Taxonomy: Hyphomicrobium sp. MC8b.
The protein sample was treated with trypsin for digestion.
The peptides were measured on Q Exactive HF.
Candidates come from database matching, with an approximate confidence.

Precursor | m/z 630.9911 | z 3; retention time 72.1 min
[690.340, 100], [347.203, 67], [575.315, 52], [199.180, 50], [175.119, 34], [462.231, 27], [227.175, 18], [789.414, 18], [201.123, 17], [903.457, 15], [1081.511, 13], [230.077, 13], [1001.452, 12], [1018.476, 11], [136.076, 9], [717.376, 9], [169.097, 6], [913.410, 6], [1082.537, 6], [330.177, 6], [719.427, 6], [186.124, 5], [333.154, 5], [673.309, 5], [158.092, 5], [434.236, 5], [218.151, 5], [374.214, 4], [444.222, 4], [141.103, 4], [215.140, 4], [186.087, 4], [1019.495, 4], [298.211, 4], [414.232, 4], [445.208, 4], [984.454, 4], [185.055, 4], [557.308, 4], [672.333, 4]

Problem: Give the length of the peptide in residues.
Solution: It has 18 residues.

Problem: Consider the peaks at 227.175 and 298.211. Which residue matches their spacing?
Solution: Gap 71.036: alanine (A), residue mass 71.037.

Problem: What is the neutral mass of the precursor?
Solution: M = (m/z − 1.00728) × 3 = 1889.951 Da.

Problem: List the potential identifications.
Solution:
* LIANFGTGVDNVDLDTAR - secure, 99%

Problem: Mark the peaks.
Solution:
y(6)	690.34
y(3)	347.20
y(5)	575.32
a(2)	199.18
y(1)	175.12
y(4)	462.23
b(2)	227.18
y(7)	789.41
y(8)	903.46
internal DN	230.08
y(9)-NH3	1001.45
y(9)	1018.48
y(3)-NH3	330.18
internal ANF	333.15
y(6)-NH3	673.31
y(1)-NH3	158.09
y(4)-H2O	444.22
internal AN	186.09
b(3)	298.21
y(4)-NH3	445.21
y(5)-H2O	557.31
y(6)-H2O	672.33
Likely also present: VTQAVITVPAYFNDAQR (3+), giving b(2) 201.12, y(3) 374.21, y(7) 913.41, y(8) 984.45, y(9) 1081.51